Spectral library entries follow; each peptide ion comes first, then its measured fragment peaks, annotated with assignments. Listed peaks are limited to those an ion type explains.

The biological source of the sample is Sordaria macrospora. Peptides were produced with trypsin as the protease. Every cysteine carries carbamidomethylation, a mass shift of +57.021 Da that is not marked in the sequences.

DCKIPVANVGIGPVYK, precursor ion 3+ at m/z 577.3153
[946.534,58] = y9
[898.449,142] = b8
[881.415,71] = b8-NH3
[832.493,121] = y8
[784.401,133] = b7
[733.424,999] = y7
[713.363,68] = b6
[676.404,163] = y6
[563.319,501] = y5
[517.244,218] = b4
[506.298,86] = y4
[404.161,57] = b3
[382.209,50] = int PVAN
[310.176,196] = y2
[276.065,84] = b2
[254.150,69] = int GPV
[197.129,84] = int PV
[186.088,67] = int AN
[169.133,87] = int PV-CO
[147.112,31] = y1
[136.076,42] = Imm-Y
[130.087,26] = y1-NH3
[129.103,143] = y1-H2O
Probability correct: 0.99